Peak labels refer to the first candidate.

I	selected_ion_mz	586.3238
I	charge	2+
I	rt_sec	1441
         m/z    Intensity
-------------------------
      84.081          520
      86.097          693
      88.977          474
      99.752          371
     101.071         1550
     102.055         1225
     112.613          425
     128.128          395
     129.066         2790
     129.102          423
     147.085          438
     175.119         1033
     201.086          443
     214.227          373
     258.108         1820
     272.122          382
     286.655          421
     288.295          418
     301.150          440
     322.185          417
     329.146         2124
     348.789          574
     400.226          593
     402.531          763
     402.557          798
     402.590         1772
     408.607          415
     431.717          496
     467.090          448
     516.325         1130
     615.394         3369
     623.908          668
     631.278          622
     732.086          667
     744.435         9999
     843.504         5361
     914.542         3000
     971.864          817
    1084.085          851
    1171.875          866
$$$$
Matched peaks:
  84.081 imm. K-NH3
  101.071 a_2
  102.055 imm. E
  129.066 b_2
  175.119 y_1
  201.086 internal-AE
  258.108 b_3
  272.122 internal-AEA
  301.150 a_4
  329.146 b_4
  400.226 y_3-NH3
  516.325 y_4
  615.394 y_5
  744.435 y_6
  843.504 y_7
  914.542 y_8
Likeliest peptide: GAEAVEVVNKR
Confidence: 0.99
Theoretical neutral mass: 1170.6357 Da | Error: -2.2 ppm | Share of listed intensity explained: 71% | Bonds covered: 7 of 10 | Protein match: Calcium-transporting ATPase (A0A5K4FAG2) | Protein's organism: Schistosoma mansoni | Neutral mass: 1170.633 Da | Order not shown by the fragments: G1-A2, V8-K10

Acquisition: The specimen is from Schistosoma mansoni. Cleavage enzyme: trypsin. Acquisition was done on Q Exactive HF.